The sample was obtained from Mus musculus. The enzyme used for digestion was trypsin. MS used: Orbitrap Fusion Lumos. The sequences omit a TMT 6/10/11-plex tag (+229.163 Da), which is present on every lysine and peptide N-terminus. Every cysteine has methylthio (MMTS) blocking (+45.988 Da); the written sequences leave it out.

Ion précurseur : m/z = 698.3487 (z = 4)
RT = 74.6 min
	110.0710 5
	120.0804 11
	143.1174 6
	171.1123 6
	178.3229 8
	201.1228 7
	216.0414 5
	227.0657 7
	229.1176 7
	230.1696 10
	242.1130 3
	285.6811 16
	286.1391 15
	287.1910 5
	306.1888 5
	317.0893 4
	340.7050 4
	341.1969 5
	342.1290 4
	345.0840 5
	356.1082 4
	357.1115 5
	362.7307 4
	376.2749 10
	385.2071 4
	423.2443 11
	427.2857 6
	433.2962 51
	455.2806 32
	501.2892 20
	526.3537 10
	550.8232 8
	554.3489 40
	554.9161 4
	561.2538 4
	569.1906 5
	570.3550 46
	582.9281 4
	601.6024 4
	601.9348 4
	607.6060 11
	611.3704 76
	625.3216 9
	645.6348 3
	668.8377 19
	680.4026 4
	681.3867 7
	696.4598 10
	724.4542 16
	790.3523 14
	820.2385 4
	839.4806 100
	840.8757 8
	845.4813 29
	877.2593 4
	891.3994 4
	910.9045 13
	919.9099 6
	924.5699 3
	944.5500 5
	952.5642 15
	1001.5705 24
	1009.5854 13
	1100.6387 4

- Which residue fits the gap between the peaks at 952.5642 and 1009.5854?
  gap=57.0212; residue=glycine (G); residue mass=57.0215

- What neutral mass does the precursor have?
  That works out to 2789.366 Da: (m/z − 1.00728) × 4.

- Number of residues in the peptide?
  22 amino acid residues.

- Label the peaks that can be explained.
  {"y1": 376.2749, "y2": 433.2962, "y3": 570.3550, "y3++": 285.6811, "y5": 845.4813, "y5++": 423.2443, "y6": 944.5500, "y7": 1001.5705, "y7++": 501.2892, "y8": 1100.6387, "y8++": 550.8232, "y9++": 625.3216, "y10++": 668.8377, "y11++": 790.3523, "y12++": 840.8757, "y13++": 891.3994, "y14++": 919.9099, "b1": 287.1910, "b3": 455.2806, "b4": 554.3489, "b5": 611.3704, "b6": 724.4542, "b7": 839.4806, "b8": 952.5642, "b9": 1009.5854, "y4-H2O": 680.4026, "y4-NH3": 681.3867, "y4-NH3++": 341.1969, "y14-H2O++": 910.9045, "a3": 427.2857, "a4": 526.3537, "a6": 696.4598, "a8": 924.5699, "AV-CO internal": 143.1174, "AV internal": 171.1123, "ID-CO internal": 201.1228, "ID internal": 229.1176, "GID internal": 286.1391, "TY[+79.9663]-CO internal": 317.0893, "TY[+79.9663] internal": 345.0840, "VGID internal": 385.2071, "immonium H": 110.0710, "immonium F": 120.0804, "immonium Y(ph)": 216.0414, "whole tag": 230.1696}

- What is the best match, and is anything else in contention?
  GPAVGIDLGTTY[+79.9663]SCVGVFQHGK
Reliability: 95%
Could also be: nothing close

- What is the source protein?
  Heat shock cognate 71 kDa protein (Hspa8, P63017), residues 4 to 25.

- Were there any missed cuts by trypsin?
  It has none.

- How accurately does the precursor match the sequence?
  Using the theoretical m/z of 698.3495, one obtains an error of -1.1 ppm.

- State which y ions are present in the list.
  y1, y2, y3, y5, y6, y7, y8, y9, y10, y11, y12, y13 and y14.